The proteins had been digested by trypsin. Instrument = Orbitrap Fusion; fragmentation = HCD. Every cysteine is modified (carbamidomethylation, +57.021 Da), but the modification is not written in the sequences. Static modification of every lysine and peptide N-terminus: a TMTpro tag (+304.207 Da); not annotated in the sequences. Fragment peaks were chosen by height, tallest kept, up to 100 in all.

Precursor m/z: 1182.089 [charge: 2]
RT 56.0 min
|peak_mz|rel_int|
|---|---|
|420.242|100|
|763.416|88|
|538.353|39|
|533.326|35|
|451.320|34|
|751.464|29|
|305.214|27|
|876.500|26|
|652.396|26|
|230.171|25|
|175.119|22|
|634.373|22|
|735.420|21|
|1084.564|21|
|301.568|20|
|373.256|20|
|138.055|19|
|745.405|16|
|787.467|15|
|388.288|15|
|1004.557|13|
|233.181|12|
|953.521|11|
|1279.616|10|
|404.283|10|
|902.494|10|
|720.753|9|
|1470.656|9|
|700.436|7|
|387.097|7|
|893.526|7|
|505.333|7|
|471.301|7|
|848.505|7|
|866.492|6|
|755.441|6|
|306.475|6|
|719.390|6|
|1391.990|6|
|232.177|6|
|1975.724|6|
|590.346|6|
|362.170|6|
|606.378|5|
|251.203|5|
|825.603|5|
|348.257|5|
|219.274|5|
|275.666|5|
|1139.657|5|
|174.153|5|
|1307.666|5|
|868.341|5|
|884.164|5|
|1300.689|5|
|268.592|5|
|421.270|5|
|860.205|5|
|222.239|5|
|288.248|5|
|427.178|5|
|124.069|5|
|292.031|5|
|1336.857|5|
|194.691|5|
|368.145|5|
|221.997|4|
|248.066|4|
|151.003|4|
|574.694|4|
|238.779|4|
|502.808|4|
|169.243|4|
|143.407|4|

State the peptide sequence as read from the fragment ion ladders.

Precursor m/z 1182.089 at 2+ works out to 2362.163 Da neutral mass.

Reading from the C-terminal end, the y series starts at water plus a proton (19.018):
y1 451.320: +432.302 = K(+304.21)
y2 538.353: +87.033 = S
y3 652.396: +114.043 = N
y4 751.464: +99.068 = V
y5 866.492: +115.028 = D
y6 953.521: +87.029 = S
y7 1084.564: +131.043 = M
What is left from the last y ion to MH+: 1278.61 = unidentified residues

b fragments, read from the N-terminus, starting with one proton (1.007):
b1 420.242: +419.235 = D with the terminal +304.21
b2 533.326: +113.084 = L/I
b3 634.373: +101.047 = T
b4 763.416: +129.043 = E
b5 876.500: +113.084 = L/I
b6 1004.557: +128.057 = Q
b8 1279.616: +275.059 = a gap consistent with C(+57.02) + D

Together the steps give DLTELQ<275.059>MSDVNSK, with each open stretch written as its mass. Read L as L or I.

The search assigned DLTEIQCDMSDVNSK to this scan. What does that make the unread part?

- C(cam)D: calculated 275.058, observed 275.059
The whole peptide comes to 2362.164 Da, against 2362.163 measured.

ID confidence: almost certain
What each peak is:
b1+	420.242
b4+	763.416
y2+	538.353
b2+	533.326
y1+	451.320
y4+	751.464
tag ion	305.214
b5+	876.500
y3+	652.396
b3+	634.373
a4+	735.420
y7+	1084.564
b4-H2O+	745.405
b6+	1004.557
y6+	953.521
b8+	1279.616
y10-NH3+	1470.656
a2+	505.333
a5+	848.505
y5+	866.492
a3+	606.378